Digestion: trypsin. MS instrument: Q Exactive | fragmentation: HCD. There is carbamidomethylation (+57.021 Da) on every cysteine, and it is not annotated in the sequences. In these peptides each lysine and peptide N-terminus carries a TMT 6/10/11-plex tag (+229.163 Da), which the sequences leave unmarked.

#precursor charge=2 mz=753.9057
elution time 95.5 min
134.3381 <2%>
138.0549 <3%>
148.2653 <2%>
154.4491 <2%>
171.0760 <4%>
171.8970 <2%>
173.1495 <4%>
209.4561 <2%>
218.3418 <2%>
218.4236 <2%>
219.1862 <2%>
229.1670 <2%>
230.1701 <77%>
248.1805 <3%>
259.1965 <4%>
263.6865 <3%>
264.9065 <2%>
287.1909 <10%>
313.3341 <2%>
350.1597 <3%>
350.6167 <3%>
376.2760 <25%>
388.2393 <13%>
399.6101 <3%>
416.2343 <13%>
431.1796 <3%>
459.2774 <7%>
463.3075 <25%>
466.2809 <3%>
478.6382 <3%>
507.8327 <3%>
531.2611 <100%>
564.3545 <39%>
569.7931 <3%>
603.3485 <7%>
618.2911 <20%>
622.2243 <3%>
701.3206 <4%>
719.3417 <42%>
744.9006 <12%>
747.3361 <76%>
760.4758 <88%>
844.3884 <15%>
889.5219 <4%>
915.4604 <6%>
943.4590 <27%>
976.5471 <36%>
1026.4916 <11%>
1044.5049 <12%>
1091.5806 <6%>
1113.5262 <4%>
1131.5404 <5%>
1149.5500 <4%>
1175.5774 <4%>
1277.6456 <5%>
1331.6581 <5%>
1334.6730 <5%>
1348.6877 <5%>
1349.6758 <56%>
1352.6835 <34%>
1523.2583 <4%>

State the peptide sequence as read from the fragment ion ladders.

The precursor has m/z 753.9057 and charge 2+, which gives a neutral mass of 1505.797 Da.

The y series goes from the C-terminus, and its starting value is water plus a proton (19.018):
y1 376.2760: +357.2582 = K(+229.16)
y2 463.3075: +87.0315 = S
y3 564.3545: +101.0470 = T
y5 760.4758: +196.1213 = perhaps P + V (order unknown)
y6 889.5219: +129.0461 = E
y7 976.5471: +87.0252 = S
y8 1091.5806: +115.0335 = D
Taking the last y ion from MH+ leaves 415.22 = perhaps W, or A + D, or E + G, after taking off the terminal +229.16 (order unknown)

b ladder (N-terminus first), start = proton (1.007):
b1 287.1909: +286.1836 = G with the terminal +229.16
b2 416.2343: +129.0434 = E
b3 531.2611: +115.0268 = D
b4 618.2911: +87.0300 = S
b5 747.3361: +129.0450 = E
b6 844.3884: +97.0523 = P
b7 943.4590: +99.0706 = V
b8 1044.5049: +101.0459 = T
b9 1131.5404: +87.0355 = S
End of the b ladder to MH+ - H2O: 357.25 = K(+229.16)

The peptide GEDSEPVTSK is the match, with a theoretical mass of 1505.798 Da.

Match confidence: 99%
What each peak is:
intact tag 230.17
a1 259.20
b1 287.19
y1 376.28
a2 388.24
b2 416.23
y2 463.31
b3 531.26
y3 564.35
b4 618.29
a5 719.34
precursor-H2O^2+ 744.90
b5 747.34
y5 760.48
b6 844.39
y6 889.52
a7 915.46
b7 943.46
y7 976.55
b8-H2O 1026.49
b8 1044.50
y8 1091.58
b9-H2O 1113.53
b9 1131.54